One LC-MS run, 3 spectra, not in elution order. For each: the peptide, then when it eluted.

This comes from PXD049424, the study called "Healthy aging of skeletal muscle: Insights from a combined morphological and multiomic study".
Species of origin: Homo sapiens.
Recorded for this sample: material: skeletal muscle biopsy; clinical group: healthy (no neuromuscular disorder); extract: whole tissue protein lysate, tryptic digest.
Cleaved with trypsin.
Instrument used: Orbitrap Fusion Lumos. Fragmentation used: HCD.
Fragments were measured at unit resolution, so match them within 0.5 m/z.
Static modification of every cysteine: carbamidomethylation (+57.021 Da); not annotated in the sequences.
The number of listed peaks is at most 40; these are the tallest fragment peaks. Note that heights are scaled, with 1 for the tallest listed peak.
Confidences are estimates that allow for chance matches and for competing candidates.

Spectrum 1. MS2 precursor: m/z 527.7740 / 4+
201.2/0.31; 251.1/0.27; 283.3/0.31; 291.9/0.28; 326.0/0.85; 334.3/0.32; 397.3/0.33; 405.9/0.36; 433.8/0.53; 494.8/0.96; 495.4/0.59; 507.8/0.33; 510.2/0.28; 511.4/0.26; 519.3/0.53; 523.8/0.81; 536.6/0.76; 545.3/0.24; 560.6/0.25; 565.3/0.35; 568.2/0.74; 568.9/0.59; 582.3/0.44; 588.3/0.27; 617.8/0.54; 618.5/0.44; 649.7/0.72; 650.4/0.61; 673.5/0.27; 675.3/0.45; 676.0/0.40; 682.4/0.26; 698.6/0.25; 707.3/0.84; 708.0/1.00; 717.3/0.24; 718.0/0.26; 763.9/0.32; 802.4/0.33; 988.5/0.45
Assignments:
y4	545.3
y5	673.5
y6	802.4
y8	988.5
y8 2+	494.8
y9 2+	568.2
y10 2+	649.7
y10 3+	433.8
y11 2+	707.3
y12 2+	763.9
b5	582.3
b5 2+	291.9
b7 2+	405.9
b9 2+	560.6
y11-H2O 2+	698.6
Candidates:
1) KKPLDIDYM[Oxidation]GEEQLREK (0.99)
RT: 23.2 min

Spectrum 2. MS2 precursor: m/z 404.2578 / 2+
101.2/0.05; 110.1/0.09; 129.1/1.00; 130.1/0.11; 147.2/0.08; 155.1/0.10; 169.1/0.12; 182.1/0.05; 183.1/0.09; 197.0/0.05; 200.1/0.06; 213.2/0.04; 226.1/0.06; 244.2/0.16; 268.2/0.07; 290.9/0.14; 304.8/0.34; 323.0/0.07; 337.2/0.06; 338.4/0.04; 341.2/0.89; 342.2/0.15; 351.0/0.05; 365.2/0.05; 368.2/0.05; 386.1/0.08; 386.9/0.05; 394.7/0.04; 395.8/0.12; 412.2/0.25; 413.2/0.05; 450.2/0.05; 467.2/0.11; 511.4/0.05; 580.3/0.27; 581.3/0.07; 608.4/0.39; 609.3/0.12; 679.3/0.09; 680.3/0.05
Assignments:
y1	147.2
y2	244.2
y3	341.2
y4	412.2
y5	511.4
y6	608.4
y6 2+	304.8
y7	679.3
b2	200.1
b5	467.2
y1-H2O	129.1
y2-H2O	226.1
b2-H2O	182.1
b2-NH3	183.1
b5-NH3	450.2
a1	101.2
y4 M+1	413.2
y6 M+1	609.3
y7 M+1	680.3
Candidates:
1) KAPVAPPK (0.99)
RT: 1.6 min

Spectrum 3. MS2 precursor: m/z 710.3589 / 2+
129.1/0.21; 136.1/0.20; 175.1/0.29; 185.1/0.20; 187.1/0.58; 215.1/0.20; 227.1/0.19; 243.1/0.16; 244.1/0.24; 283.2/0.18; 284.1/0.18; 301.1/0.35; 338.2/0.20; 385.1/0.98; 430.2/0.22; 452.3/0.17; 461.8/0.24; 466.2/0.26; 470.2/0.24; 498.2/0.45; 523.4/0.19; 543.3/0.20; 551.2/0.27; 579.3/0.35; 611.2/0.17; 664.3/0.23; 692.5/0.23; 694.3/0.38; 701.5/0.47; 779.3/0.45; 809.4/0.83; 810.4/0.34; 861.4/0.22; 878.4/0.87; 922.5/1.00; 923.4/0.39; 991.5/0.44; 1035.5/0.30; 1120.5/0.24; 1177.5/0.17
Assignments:
y1	175.1
y2	338.2
y3	466.2
y4	579.3
y5	694.3
y6	809.4
y7	922.5
y7 2+	461.8
y8	1035.5
b4	385.1
b5	498.2
b6	611.2
a5	470.2
prec-H2O 2+	701.5
imm Y	136.1
y6 M+1	810.4
y7 M+1	923.4
Candidates:
1) [Gln->pyro-Glu]-QSGEILDDIKYR (0.99)
RT: 53.9 min